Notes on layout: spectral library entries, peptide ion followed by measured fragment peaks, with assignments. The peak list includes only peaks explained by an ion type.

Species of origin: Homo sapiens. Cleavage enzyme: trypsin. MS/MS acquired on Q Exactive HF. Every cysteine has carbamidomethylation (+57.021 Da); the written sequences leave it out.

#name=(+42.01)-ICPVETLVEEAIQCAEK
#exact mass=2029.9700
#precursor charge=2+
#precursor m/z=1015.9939
mz RA annotation
128.1074 977 a1
130.0862 45 y1-NH3
133.0426 197 imm. C(cam)
147.1124 93 y1
169.1338 627 internal PV-CO
197.1289 496 internal PV
258.1435 44 y2-H2O
276.1557 74 y2
288.1380 732 a2
298.1221 403 b2-H2O
316.1331 1000 b2
326.1709 785 internal PVE
330.1314 44 internal EEA
347.1927 83 y3
357.1580 72 internal CPV
361.1175 57 internal CAE
413.1847 53 b3
427.2177 389 internal PVET
486.2038 65 internal CPVE
507.2238 448 y4
512.2482 94 b4
540.3038 203 internal PVETL
617.2657 167 y5-H2O
618.2544 271 y5-NH3
635.2807 452 y5
639.3688 87 internal PVETLV
641.2950 153 b5
724.3308 230 b6-H2O
742.3434 56 b6
748.3681 436 y6
819.3990 411 y7
837.4186 200 b7-H2O
930.4324 53 y8-H2O
948.4386 370 y8
1077.4908 629 y9
1176.5533 507 y10
1289.6378 313 y11
1390.6786 255 y12
1519.7113 235 y13
1715.8416 356 y15
$$$$
Probability: 0.85